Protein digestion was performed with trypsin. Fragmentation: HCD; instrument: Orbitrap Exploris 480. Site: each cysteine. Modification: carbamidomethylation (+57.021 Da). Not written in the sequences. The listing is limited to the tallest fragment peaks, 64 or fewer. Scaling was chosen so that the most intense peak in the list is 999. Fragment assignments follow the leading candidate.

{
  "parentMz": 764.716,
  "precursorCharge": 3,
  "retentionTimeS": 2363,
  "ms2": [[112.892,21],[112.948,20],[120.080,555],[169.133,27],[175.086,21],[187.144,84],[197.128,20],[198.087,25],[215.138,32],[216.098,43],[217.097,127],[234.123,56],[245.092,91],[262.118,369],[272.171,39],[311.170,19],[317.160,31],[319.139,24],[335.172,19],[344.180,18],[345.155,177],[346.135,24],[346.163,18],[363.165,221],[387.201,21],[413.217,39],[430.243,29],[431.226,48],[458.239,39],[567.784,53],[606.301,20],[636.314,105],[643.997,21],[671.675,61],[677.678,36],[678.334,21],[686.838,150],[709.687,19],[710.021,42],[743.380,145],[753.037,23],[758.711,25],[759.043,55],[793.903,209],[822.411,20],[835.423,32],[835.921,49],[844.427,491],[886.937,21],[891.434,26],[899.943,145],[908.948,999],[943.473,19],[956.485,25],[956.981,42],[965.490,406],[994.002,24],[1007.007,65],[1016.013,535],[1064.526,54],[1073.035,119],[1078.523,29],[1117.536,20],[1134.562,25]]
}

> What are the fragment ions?
272.171 -> y2 +PR, 1134.562 -> y11, 567.784 -> y11++, 636.314 -> y12++ +H, 686.838 -> y13++ +T, 743.380 -> y14++ +L, 793.903 -> y15++ +T, 844.427 -> y16++ +T, 908.948 -> y17++ +E, 965.490 -> y18++ +I, 643.997 -> y18+++, 1016.013 -> y19++ +T, 677.678 -> y19+++, 1073.035 -> y20++ +N, 262.118 -> b2 +FN, 363.165 -> b3 +T, 943.473 -> y9-NH3, 1117.536 -> y11-NH3, 835.423 -> y16-H2O++, 835.921 -> y16-NH3++, 899.943 -> y17-H2O++, 956.485 -> y18-H2O++, 956.981 -> y18-NH3++, 1007.007 -> y19-H2O++, 1064.526 -> y20-NH3++, 245.092 -> b2-NH3, 345.155 -> b3-H2O, 346.135 -> b3-NH3, 458.239 -> b4-H2O, 234.123 -> a2, 335.172 -> a3, 758.711 -> parent-H2O+++, 759.043 -> parent-NH3+++, 187.144 -> internal TI-CO, 197.128 -> internal TI-H2O, 198.087 -> internal NT-H2O, 215.138 -> internal TI, 216.098 -> internal NT, 344.180 -> internal TIE, 120.080 -> immonium F

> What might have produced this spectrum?
  FNTIETTLTHSSGPASYGRPR | very high